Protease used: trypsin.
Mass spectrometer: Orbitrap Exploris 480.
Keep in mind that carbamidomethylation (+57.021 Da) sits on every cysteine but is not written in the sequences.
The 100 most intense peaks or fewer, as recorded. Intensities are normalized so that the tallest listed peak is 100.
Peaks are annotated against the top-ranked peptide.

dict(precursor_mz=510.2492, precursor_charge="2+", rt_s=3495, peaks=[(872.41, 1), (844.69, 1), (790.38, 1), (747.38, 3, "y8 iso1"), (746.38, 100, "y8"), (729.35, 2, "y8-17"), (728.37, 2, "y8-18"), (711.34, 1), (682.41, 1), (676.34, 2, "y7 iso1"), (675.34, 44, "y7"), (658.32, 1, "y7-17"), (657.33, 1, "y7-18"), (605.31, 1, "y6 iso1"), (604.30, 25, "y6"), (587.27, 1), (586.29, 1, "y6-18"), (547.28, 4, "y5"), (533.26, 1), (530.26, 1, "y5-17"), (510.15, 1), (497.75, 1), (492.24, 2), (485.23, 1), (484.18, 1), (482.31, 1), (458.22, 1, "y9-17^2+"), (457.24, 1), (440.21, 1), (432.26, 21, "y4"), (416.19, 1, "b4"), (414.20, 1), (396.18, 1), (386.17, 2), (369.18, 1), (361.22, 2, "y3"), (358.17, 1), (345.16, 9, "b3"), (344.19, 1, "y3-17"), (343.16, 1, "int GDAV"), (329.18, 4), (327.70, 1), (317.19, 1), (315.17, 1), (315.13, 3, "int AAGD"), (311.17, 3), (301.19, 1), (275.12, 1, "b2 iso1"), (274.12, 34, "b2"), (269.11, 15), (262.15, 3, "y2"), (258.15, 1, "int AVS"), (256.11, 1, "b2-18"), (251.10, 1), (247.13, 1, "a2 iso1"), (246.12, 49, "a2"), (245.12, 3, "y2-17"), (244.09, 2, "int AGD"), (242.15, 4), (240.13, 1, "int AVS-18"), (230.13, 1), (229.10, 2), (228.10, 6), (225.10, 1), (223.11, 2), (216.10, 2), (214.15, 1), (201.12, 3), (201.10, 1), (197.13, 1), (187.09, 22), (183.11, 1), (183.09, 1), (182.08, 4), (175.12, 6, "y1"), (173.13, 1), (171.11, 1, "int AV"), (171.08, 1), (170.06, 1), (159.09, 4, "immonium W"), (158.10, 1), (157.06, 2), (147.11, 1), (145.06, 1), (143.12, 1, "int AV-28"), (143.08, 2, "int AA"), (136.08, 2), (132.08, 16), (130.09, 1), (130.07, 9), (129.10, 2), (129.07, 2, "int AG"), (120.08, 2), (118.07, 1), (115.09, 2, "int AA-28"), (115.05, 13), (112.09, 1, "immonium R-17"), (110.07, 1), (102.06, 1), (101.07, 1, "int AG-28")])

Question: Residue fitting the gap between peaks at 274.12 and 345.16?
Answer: Observed 71.04, residue mass 71.04, matched to alanine (A).

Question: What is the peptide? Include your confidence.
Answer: SWAAGDAVSR
Probability: 0.99

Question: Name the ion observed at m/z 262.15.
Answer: What appears at m/z 262.15 is y2, namely the last 2 residues (SR), charge 1+.

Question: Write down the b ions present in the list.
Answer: b2, b3 and b4.

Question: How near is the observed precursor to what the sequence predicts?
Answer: Error +0.6 ppm vs. calculated m/z 510.2489.

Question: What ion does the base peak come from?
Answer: At m/z 746.38 the ion is y8, which denotes the last 8 residues (AAGDAVSR), charge 1+.